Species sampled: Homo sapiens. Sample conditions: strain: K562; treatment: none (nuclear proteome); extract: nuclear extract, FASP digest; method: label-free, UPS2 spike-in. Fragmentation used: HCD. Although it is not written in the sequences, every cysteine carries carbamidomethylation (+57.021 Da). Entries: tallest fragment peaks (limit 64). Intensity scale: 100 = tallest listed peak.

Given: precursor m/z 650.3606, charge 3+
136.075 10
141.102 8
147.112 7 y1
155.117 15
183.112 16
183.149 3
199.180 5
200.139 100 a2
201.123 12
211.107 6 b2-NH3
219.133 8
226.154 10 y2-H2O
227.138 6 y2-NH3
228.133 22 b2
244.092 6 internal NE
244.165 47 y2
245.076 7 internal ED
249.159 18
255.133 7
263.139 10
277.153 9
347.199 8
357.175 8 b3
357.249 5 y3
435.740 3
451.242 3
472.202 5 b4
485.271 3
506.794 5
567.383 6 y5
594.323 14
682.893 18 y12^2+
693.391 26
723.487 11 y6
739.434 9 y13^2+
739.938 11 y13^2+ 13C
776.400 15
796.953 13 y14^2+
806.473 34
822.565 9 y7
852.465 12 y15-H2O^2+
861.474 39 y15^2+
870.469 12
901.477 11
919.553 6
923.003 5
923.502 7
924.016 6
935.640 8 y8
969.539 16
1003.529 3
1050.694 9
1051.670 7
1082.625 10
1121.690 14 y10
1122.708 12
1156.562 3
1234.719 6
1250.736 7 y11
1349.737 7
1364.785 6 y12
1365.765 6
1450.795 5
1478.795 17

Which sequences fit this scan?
{"NIEDINEADLVRPLLPK": "99%"}